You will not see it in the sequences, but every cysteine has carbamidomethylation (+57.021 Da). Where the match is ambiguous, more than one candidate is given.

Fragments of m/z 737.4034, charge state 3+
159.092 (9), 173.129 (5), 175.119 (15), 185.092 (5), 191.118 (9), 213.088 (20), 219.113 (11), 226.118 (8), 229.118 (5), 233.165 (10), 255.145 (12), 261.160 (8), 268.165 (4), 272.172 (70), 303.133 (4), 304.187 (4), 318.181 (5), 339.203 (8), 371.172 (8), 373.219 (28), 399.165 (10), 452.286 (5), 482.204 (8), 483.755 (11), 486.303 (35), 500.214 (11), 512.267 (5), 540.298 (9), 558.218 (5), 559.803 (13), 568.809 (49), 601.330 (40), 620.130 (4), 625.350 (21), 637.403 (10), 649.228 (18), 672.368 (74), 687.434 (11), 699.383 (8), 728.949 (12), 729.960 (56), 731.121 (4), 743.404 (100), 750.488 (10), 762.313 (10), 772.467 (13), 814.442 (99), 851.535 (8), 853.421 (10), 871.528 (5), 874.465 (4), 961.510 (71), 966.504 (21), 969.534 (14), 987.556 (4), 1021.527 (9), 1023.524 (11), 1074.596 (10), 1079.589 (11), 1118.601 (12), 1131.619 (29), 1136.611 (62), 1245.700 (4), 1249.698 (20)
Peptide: [Delta:H(2)C(2)]-EGWTKPQLLGLFAAADLTPR
How sure: leaning
Close rivals: none found
Neutral mass: 2209.188 Da
Marked peaks: y7 at 743.404, y8 at 814.442, y6 at 672.368, y9 at 961.510, y2 at 272.172, b10 at 1136.611, b10++ at 568.809, y5 at 601.330, y4 at 486.303, y11 at 1131.619, y3 at 373.219, b11++ at 625.350, b8 at 966.504, b2 at 213.088, b11 at 1249.698, y1 at 175.119, b10-H2O++ at 559.803, b10-H2O at 1118.601, y2-NH3 at 255.145, internal FA at 219.113, b4 at 500.214, b9 at 1079.589, b8++ at 483.755, b7 at 853.421, internal LF-CO at 233.165, b3 at 399.165, y10 at 1074.596, internal FA-CO at 191.118, b9++ at 540.298, imm(W) at 159.092, internal PQ at 226.118, a3 at 371.172, b4-H2O at 482.204, internal PQL at 339.203, internal LF at 261.160, internal DL at 229.118, internal PQLL at 452.286, internal GLF at 318.181, a2 at 185.092

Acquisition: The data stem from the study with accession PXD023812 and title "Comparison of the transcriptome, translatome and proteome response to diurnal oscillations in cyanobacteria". The analysed material came from Synechocystis sp. PCC 6803 substr. GT-I. Recorded for this sample: strain: PCC 6803 substrain GT-I; material: cells; medium: BG-11; setting: turbidostat photobioreactor, artificial day-night light regime, 7% CO2. Protein cleavage by trypsin. MS instrument: Q Exactive HF | fragmentation: HCD.